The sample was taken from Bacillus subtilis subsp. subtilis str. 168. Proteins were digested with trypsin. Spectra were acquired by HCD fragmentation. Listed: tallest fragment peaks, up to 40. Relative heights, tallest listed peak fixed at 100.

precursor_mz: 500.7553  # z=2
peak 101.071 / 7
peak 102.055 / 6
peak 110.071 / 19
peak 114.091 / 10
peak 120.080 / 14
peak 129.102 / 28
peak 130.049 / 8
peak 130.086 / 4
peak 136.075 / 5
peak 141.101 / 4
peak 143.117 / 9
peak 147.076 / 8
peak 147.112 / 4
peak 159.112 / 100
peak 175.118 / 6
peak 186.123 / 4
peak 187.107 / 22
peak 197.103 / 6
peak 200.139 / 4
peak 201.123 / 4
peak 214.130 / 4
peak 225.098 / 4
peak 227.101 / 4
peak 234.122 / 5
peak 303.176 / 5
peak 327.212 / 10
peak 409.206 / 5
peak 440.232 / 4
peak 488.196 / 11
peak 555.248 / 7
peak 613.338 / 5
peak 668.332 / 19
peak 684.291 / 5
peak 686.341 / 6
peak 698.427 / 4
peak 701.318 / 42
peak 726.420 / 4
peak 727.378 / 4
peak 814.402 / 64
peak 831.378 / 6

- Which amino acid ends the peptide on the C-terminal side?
  Glutamine, Q.

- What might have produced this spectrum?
  SVIGRPEDQ (95%)

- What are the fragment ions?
  101.071 imm(Q) | 102.055 imm(E) | 130.049 y1-NH3+ | 147.076 y1+ | 159.112 a2+ | 187.107 b2+ | 214.130 int. GR | 227.101 int. PE | 327.212 int. IGR | 488.196 y4+ | 684.291 y6-NH3+ | 701.318 y6+ | 814.402 y7+